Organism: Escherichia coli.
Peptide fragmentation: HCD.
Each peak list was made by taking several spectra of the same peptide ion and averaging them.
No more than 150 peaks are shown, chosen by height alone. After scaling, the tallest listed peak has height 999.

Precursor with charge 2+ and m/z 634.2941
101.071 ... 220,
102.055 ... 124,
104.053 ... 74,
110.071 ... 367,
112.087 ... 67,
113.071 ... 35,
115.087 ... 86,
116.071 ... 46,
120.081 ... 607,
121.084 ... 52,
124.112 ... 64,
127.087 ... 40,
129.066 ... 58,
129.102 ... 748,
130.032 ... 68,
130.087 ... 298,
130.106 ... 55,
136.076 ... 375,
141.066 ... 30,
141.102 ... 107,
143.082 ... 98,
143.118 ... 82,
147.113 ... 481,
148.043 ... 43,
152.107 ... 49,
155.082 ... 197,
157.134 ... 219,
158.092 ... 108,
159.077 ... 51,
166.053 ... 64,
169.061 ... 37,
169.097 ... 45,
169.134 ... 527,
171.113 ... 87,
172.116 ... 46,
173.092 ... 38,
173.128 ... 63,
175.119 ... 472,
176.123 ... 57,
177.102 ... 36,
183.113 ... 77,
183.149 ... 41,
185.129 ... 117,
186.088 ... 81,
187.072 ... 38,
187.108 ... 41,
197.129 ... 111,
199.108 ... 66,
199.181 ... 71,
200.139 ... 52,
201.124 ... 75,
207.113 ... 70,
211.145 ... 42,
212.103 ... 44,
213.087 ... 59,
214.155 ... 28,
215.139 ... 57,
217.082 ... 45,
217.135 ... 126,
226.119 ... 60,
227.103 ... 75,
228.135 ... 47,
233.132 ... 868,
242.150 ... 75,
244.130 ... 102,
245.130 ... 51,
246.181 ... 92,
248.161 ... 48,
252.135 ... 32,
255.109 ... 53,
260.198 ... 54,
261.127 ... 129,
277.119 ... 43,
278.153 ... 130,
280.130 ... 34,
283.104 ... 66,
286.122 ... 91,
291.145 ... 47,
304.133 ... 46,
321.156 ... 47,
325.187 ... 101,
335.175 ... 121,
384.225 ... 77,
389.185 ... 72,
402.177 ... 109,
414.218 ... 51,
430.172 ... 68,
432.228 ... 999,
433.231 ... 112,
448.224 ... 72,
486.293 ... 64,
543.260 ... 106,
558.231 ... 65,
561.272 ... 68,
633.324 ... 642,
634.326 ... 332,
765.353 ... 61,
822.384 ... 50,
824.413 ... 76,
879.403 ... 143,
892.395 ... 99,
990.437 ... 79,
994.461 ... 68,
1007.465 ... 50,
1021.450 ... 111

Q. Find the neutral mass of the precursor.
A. That works out to 1266.574 Da: (m/z − 1.00728) × 2.

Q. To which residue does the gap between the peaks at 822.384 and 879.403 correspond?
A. The gap equals 57.019 and corresponds to glycine (G), which has a residue mass of 57.021.

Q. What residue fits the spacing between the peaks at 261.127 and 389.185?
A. Gap of 128.058 observed, consistent with residue mass 128.059 for glutamine (Q).

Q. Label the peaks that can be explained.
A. 101.07 imm Q, 102.06 imm E, 104.05 imm M, 120.08 imm F, 121.08 imm F iso1, 129.10 y1-H2O, 130.09 y1-NH3, 130.11 y1-H2O iso1, 147.11 y1, 197.13 b2-CH4SO, 233.13 a2, 261.13 b2, 278.15 y2, 286.12 internal-PGM, 325.19 b3-CH4SO, 335.18 y3, 389.19 b3, 414.22 y4-H2O, 432.23 y4, 433.23 y4 iso1, 543.26 y5-H2O, 561.27 y5, 765.35 y7, 822.38 y8, 879.40 y9, 990.44 b10, 1007.47 y10

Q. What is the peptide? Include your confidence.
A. M[+15.9949]IQGGGFEPGMK [99%]

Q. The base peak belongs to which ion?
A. The annotation at m/z 432.228 is y4, which stands for the last 4 residues (PGMK), charge 1+.

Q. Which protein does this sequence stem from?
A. Peptidyl-prolyl cis-trans isomerase B (ppiB, P23869), residues 49 to 60.

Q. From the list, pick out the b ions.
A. b2, b3 and b10.

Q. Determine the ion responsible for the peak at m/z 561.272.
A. Identity of m/z 561.272: y5 - the last 5 residues (EPGMK), charge 1+.